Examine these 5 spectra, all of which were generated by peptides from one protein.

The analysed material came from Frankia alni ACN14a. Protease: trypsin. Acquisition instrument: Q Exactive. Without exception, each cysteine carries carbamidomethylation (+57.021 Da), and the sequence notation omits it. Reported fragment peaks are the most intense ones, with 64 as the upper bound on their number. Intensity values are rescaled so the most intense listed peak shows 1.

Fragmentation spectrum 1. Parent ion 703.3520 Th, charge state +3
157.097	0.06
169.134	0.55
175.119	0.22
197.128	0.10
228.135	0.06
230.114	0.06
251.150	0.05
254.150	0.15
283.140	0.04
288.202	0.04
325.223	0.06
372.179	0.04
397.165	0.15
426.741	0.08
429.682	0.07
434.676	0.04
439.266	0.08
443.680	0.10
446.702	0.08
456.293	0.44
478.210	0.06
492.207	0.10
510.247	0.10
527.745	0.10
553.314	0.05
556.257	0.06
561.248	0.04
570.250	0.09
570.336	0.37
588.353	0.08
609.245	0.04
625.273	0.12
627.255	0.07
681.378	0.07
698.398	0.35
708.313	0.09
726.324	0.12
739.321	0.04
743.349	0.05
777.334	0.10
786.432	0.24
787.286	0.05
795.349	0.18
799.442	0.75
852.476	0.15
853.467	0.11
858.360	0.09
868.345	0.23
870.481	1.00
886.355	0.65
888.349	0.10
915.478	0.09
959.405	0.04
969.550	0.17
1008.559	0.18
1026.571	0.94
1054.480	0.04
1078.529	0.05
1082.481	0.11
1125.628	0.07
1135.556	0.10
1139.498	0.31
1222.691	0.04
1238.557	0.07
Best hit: VCHLDTCPVGVATQNPALR
Probability: 99%
Next best: -
Peak labels: y8 = 870.481; y10 = 1026.571; y7 = 799.442; b7 = 886.355; int PV-CO = 169.134; y4 = 456.293; y5 = 570.336; y6 = 698.398; b10 = 1139.498; b7-H2O = 868.345; y1 = 175.119; y10-H2O = 1008.559; y9 = 969.550; b3 = 397.165; y8-H2O = 852.476; int PVG = 254.150; b5 = 625.273; b6 = 726.324; b9 = 1082.481; b7++ = 443.680; int PV = 197.128; b8++ = 492.207; b4 = 510.247; b10++ = 570.250; b6-H2O = 708.313; a7 = 858.360; y8-H2O++ = 426.741; y4-NH3 = 439.266; b11 = 1238.557; y11 = 1125.628; int GVA = 228.135; int TQ = 230.114; int VG = 157.097; y5-NH3 = 553.314; int HL = 251.150; int NPA = 283.140; b7-H2O++ = 434.676; a9 = 1054.480; y12 = 1222.691; y2 = 288.202; b10-H2O++ = 561.248
Apparently also in the isolation window: AAQGYEPVALCAR, charge 2, m/z 703.35; its peaks: y7 = 786.432; y8 = 915.478; y9 = 1078.529; y10 = 1135.556

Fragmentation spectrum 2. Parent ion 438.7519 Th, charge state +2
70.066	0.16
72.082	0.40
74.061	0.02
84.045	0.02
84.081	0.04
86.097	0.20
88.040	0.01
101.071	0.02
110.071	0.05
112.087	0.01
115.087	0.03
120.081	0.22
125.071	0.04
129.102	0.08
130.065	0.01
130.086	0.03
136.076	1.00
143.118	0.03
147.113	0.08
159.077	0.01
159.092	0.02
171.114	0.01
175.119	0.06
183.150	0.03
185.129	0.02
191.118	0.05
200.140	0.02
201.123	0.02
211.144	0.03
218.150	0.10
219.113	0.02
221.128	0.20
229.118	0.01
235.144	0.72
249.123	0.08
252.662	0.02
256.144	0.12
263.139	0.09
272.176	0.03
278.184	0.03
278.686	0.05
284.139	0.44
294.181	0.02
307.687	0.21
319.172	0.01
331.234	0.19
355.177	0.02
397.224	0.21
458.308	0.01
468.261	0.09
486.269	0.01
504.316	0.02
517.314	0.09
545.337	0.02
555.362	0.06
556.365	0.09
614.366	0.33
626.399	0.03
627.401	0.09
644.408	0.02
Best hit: VYPWIAK
Probability: 99%
Next best: -
Peak labels: imm(Y) = 136.076; a2 = 235.144; int PW = 284.139; imm(V) = 72.082; y5 = 614.366; int PWI = 397.224; y5++ = 307.687; imm(L/I) = 86.097; y3 = 331.234; imm(P) = 70.066; int PW-CO = 256.144; y2 = 218.150; y4 = 517.314; int PWIA = 468.261; b2 = 263.139; y1 = 147.113; y1-H2O = 129.102; imm(K-NH3) = 84.081; y1-NH3 = 130.086; imm(W) = 159.092; int IA = 185.129; y2-H2O = 200.140; y2-NH3 = 201.123

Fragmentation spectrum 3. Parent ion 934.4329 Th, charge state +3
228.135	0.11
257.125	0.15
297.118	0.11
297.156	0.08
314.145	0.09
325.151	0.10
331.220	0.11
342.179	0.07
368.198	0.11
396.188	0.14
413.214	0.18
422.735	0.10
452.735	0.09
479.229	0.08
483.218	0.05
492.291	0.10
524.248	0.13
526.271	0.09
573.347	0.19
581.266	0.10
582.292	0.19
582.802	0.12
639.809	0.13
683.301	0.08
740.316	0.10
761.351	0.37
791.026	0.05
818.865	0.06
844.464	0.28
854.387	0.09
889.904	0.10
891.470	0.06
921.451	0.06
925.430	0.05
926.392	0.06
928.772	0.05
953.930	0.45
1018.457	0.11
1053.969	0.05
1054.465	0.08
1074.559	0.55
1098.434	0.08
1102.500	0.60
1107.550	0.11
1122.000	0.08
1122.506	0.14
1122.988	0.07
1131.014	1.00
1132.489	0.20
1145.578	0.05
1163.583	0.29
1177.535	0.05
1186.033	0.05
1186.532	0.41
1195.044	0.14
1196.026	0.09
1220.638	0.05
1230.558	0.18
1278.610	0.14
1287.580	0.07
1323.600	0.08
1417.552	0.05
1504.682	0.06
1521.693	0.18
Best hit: GVANAQGPAEGAAADGADDGFDVGDLERR
Probability: 99%
Next best: -
Peak labels: y23++ = 1131.014; y22++ = 1102.500; y19++ = 953.930; y24-NH3++ = 1186.532; y14++ = 761.351; y10 = 1163.583; y7 = 844.464; y10++ = 582.292; y4 = 573.347; y25++ = 1230.558; b5 = 413.214; y14 = 1521.693; int ANA = 257.125; b5-NH3 = 396.188; y23-NH3++ = 1122.506; y24++ = 1195.044; y11 = 1278.610; b6-NH3 = 524.248; y11++ = 639.809; y2 = 331.220; y20++ = 1018.457; b3 = 228.135; y7++ = 422.735; b4-NH3 = 325.151; y17++ = 889.904; b7-NH3 = 581.266; int NAQ = 314.145; y16++ = 854.387; y21++ 13C = 1054.465; y23-H2O++ = 1122.000; y26++ = 1287.580; b4 = 342.179; y15++ = 818.865; y14-NH3 = 1504.682; y21++ = 1053.969; y24-H2O++ = 1186.033; y18++ = 925.430; y10-H2O = 1145.578

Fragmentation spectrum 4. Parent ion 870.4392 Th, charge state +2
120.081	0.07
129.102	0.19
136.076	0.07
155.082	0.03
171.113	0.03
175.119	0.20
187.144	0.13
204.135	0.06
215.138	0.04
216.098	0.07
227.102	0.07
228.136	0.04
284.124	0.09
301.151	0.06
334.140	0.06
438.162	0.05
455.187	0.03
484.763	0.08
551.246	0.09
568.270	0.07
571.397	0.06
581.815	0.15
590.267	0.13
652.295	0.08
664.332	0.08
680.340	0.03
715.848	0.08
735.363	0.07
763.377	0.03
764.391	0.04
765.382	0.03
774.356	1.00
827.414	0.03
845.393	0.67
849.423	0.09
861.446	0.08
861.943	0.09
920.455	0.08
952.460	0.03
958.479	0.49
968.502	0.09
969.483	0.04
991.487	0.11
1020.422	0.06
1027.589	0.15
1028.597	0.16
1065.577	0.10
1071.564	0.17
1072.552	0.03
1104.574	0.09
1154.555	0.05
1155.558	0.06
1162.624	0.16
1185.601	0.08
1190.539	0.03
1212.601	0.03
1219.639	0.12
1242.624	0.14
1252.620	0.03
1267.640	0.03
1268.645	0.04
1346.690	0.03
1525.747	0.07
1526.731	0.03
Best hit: TLGPEGNLLAPSPASCR
Probability: 99%
Next best: -
Peak labels: y7 = 774.356; y8 = 845.393; y9 = 958.479; y1 = 175.119; y10 = 1071.564; y12 = 1242.624; a2 = 187.144; y5 = 590.267; p-H2O++ 13C = 861.943; int GPE = 284.124; b7-NH3 = 652.295; p-H2O++ = 861.446; y11 = 1185.601; int PE = 227.102; y15 = 1525.747; b8-H2O = 764.391; int NL = 228.136; b2 = 215.138; y15++ = 763.377; int GP = 155.082; b8-NH3 = 765.382; int LG = 171.113

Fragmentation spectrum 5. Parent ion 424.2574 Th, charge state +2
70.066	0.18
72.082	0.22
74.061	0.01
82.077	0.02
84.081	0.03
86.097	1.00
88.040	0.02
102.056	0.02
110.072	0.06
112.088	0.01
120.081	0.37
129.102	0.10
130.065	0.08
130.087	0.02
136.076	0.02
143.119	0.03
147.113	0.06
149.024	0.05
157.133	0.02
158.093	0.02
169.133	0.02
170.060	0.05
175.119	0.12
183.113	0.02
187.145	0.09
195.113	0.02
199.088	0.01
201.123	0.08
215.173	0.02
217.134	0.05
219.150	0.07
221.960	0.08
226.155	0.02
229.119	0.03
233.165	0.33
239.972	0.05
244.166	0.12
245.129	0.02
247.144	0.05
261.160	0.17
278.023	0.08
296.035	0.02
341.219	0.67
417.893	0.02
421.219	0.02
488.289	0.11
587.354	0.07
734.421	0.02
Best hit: IFVFPPK
Probability: 99%
Next best: -
Peak labels: imm(L/I) = 86.097; y3 = 341.219; imm(F) = 120.081; a2 = 233.165; imm(V) = 72.082; imm(P) = 70.066; b2 = 261.160; y2 = 244.166; y4 = 488.289; y1-H2O = 129.102; int FV-CO = 219.150; y5 = 587.354; y1 = 147.113; int FV = 247.144; int FP-CO = 217.134; imm(K-NH3) = 84.081; int FP = 245.129; y1-NH3 = 130.087; y6 = 734.421; int PP = 195.113; y2-H2O = 226.155

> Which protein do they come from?
Glutamate synthase, large subunit (gltB, Q0RFY3).